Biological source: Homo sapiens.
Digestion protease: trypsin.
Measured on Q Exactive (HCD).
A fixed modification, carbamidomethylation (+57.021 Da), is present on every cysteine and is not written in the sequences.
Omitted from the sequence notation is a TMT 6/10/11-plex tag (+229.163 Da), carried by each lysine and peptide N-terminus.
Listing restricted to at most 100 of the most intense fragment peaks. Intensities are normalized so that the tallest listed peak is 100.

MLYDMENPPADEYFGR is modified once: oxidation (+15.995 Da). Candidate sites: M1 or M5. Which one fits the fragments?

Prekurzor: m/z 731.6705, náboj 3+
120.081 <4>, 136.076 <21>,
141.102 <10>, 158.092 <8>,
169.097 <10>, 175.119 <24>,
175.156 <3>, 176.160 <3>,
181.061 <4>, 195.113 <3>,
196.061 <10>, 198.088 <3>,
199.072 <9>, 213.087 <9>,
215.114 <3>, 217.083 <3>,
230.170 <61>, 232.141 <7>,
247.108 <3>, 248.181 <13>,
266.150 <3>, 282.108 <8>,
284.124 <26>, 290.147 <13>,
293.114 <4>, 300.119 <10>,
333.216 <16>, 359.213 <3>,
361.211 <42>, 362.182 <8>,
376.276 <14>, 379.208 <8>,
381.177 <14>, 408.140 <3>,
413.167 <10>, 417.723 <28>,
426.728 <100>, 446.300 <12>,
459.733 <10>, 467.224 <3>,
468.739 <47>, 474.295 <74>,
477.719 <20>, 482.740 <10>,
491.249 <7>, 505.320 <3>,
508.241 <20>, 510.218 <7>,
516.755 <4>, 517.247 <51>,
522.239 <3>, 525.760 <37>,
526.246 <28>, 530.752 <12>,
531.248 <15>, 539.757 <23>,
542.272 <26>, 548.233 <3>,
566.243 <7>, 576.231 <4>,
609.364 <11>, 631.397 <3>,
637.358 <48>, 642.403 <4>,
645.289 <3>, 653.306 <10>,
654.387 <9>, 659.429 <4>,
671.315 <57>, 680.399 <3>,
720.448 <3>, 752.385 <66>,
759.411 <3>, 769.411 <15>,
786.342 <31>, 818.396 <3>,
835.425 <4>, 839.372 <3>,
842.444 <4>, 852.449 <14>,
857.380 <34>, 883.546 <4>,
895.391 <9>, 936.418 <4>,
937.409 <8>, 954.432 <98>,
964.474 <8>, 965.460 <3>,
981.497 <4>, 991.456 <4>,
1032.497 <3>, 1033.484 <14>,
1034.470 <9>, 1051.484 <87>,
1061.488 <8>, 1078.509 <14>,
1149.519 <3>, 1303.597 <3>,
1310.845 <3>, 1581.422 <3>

Site assignment: M5 (MLYDM(+15.99)ENPPADEYFGR). Compatible with b2 at 474.295, b3 at 637.358 and b4 at 752.385: M5. Not compatible: M1.

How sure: high, 90%
Fragment matches:
ion	m/z
y1	175.119
y2	232.141
y3	379.208
y4	542.272
y5	671.315
y6	786.342
y7	857.380
y8	954.432
y8++	477.719
y9	1051.484
y9++	526.246
b1	361.211
b2	474.295
b3	637.358
b4	752.385
y1-NH3	158.092
y2-NH3	215.114
y3-NH3	362.182
y5-H2O	653.306
y7-H2O	839.372
y8-H2O	936.418
y8-NH3	937.409
b5-CH4SO	835.425
b7-CH4SO	1078.509
a1	333.216
a2	446.300
a3	609.364
internal PA-CO	141.102
internal PA	169.097
internal PP	195.113
internal PPA	266.150
internal PAD	284.124
internal EY	293.114
internal PPAD	381.177
internal DEY	408.140
internal PADE	413.167
internal PPADE	510.218
internal PADEY	576.231
Imm-F	120.081
Imm-Y	136.076
cleaved tag	230.170